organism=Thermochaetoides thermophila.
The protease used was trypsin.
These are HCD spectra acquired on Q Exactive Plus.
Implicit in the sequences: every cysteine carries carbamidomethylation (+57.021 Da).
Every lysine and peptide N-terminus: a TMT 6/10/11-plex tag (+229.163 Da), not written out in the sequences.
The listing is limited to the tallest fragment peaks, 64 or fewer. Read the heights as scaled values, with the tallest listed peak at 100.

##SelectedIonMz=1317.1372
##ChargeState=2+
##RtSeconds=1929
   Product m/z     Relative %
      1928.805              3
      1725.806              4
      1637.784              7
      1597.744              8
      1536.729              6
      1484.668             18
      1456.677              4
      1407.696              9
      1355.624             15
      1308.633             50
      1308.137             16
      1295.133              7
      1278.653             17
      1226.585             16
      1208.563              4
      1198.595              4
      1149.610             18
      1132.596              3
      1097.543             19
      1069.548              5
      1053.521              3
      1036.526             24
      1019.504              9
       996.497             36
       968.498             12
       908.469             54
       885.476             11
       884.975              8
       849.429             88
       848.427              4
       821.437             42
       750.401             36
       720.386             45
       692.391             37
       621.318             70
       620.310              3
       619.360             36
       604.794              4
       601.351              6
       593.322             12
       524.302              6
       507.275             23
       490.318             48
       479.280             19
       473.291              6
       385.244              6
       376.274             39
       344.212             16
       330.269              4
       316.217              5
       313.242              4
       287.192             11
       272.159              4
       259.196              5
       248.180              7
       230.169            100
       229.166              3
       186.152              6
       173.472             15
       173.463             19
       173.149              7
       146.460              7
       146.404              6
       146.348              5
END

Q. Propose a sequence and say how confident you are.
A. GGYNVEFTEEELQSAMENK
Posterior probability: 99%

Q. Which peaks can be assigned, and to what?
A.
  230.169 intact tag
  849.429 b_6
  621.318 b_4
  908.469 y_6
  1308.633 p-NH3 2+
  490.318 y_2
  720.386 b_5
  821.437 y_5
  376.274 y_1
  692.391 a_5
  996.497 b_7
  750.401 y_4
  619.360 y_3
  1036.526 y_7
  507.275 b_3
  1097.543 b_8
  479.280 a_3
  1484.668 b_11
  1149.610 y_8
  1278.653 y_9
  344.212 b_2
  1308.137 p-H2O 2+
  1226.585 b_9
  1355.624 b_10
  968.498 a_7
  593.322 a_4
  287.192 b_1
  1407.696 y_10
  1019.504 y_7-NH3
  1597.744 b_12
  1637.784 y_12
  1536.729 y_11
  601.351 y_3-H2O
  473.291 y_2-NH3
  259.196 a_1
  316.217 a_2
  1069.548 a_8
  1198.595 a_9
  1725.806 b_13
  1456.677 a_11

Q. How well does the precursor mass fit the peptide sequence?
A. The calculated value is m/z 1317.1439, and the resulting error is -5.1 ppm.